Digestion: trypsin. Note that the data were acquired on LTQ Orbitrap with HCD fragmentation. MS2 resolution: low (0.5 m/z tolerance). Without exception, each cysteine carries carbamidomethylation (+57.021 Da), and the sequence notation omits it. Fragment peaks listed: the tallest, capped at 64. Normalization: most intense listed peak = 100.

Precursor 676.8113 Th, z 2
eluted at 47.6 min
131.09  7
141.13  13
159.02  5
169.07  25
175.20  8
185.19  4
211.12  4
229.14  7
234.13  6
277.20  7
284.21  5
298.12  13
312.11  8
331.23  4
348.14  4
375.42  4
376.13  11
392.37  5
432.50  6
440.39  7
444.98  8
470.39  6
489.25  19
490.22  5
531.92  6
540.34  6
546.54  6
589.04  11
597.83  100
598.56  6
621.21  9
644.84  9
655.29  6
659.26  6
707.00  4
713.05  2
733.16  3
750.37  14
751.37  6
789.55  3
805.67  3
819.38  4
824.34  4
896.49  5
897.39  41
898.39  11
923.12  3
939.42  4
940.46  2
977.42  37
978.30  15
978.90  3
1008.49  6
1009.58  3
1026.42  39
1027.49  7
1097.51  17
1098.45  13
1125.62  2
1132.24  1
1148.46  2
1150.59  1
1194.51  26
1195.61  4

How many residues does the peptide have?
Peptide length = 12 residues.

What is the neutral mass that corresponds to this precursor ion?
Take the m/z, subtract 1.00728, multiply what remains by 2, and you get 1351.608 Da.

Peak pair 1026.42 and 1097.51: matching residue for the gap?
A gap of 71.09 fits alanine (A), residue mass 71.04.

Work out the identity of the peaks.
* 597.83 = y10++
* 897.39 = y7
* 1026.42 = y8
* 977.42 = a9
* 1194.51 = y10
* 1097.51 = y9
* 750.37 = y6
* 141.13 = b2-H2O
* 1098.45 = y9 isotope
* 898.39 = y7 isotope
* 589.04 = y10-H2O++
* 376.13 = y6++
* 621.21 = y5
* 131.09 = a2
* 1027.49 = y8 isotope
* 234.13 = y2
* 751.37 = y6 isotope
* 1008.49 = y8-H2O
* 159.02 = b2
* 1195.61 = y10 isotope
* 348.14 = y3
* 331.23 = y3-NH3
* 1009.58 = y8-H2O isotope

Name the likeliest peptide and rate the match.
SAPAEFECINSK [99%]

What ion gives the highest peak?
Ion: y10++. m/z: 597.83. Corresponds to the last 10 residues (PAEFECINSK), charge 2+.

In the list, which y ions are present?
y2, y3, y5, y6, y7, y8, y9 and y10.

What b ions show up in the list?
b2.

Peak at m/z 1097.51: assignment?
m/z 1097.51 is identified as y9, representing the last 9 residues (AEFECINSK), charge 1+.